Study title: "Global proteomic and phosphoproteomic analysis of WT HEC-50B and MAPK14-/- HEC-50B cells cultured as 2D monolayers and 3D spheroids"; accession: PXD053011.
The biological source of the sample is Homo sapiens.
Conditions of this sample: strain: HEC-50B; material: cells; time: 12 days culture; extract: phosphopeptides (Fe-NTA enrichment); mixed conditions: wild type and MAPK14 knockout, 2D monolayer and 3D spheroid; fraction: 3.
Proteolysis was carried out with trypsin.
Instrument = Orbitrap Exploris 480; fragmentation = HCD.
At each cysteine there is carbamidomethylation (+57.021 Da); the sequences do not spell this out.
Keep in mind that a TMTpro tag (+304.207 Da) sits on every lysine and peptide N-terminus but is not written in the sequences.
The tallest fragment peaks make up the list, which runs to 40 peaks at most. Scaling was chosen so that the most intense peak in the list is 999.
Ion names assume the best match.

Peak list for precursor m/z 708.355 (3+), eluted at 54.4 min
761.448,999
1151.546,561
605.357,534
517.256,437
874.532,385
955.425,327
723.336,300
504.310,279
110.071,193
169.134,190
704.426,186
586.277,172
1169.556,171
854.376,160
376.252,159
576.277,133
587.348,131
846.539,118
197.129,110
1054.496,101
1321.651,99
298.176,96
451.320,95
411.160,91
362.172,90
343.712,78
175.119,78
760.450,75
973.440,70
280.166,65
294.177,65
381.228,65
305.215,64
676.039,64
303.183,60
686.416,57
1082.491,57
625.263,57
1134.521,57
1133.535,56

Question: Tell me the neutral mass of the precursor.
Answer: By the relation M = (m/z − 1.00728) × 3, M is 2122.043 Da.

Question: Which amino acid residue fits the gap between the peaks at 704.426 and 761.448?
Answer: The gap is 57.022, which matches glycine (G), residue mass 57.021.

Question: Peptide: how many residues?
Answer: It contains 16 residues.

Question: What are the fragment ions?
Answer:
| m/z | ion |
|---|---|
| 175.12 | y1 +R |
| 517.26 | y4 +PNM |
| 411.16 | y6²⁺ +HS(ph) |
| 625.26 | y10²⁺ |
| 376.25 | b1 +A |
| 504.31 | b2 +Q |
| 605.36 | b3 +T |
| 704.43 | b4 +V |
| 761.45 | b5 +G |
| 874.53 | b6 +L |
| 586.28 | y5-H3PO4 |
| 723.34 | y6-H3PO4 |
| 362.17 | y6-H3PO4²⁺ |
| 854.38 | y7-H3PO4 |
| 955.43 | y8-H3PO4 |
| 1054.50 | y9-H3PO4 |
| 1151.55 | y10-H3PO4 |
| 576.28 | y10-H3PO4²⁺ |
| 1321.65 | y12-H3PO4 |
| 587.35 | b3-H2O |
| 686.42 | b4-H2O |
| 846.54 | a6 |
| 169.13 | PV-CO internal |
| 197.13 | PV internal |
| 280.17 | PVT-H2O internal |
| 298.18 | PVT internal |
| 110.07 | imm(H) |
| 305.22 | intact tag |

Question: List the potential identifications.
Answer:
1. AQTVGLPVTMHS(ph)PNMR (prob. 99%)

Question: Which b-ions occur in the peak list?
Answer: b1, b2, b3, b4, b5 and b6.

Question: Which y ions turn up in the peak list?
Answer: y1, y4, y6 and y10.

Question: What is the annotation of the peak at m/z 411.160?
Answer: The ion y6²⁺ gives the peak at m/z 411.160; it corresponds to the last 6 residues (HSPNMR), charge 2+.

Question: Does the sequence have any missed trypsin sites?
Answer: No.